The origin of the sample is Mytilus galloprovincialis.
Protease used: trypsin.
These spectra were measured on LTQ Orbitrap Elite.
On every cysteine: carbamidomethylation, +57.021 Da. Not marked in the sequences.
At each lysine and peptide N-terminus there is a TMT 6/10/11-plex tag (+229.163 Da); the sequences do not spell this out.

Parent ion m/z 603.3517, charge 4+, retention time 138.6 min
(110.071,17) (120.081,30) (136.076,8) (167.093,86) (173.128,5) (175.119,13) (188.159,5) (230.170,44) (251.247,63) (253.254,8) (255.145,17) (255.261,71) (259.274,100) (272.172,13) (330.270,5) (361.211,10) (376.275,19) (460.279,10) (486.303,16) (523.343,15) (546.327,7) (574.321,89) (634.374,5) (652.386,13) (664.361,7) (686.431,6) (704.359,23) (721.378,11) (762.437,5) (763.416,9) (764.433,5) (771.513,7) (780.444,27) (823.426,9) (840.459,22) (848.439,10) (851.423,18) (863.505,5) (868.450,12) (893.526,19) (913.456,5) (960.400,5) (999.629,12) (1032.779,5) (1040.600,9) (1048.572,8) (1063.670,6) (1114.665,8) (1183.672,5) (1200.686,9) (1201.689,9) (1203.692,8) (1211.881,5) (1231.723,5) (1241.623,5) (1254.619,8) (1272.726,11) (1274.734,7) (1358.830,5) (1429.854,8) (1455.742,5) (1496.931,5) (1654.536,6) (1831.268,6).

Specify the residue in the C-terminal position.
Arginine (R)

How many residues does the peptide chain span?
It contains 17 residues.

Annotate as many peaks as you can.
imm(F): 120.081
imm(Y): 136.076
y1: 175.119
cleaved tag: 230.170
y2-NH3: 255.145
y2: 272.172
y4: 486.303
b3: 664.361
b4-NH3: 704.359
b4: 721.378
a5: 840.459
b5-NH3: 851.423
b5: 868.450
b9: 1254.619
y10: 1358.830
y11: 1429.854

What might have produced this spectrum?
RYDGFLASDSIIKTIPR
Estimated probability: 99%

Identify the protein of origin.
Large ribosomal subunit protein uL1 (MGAL_10B054213, A0A8B6CGB4), residues 276 to 292.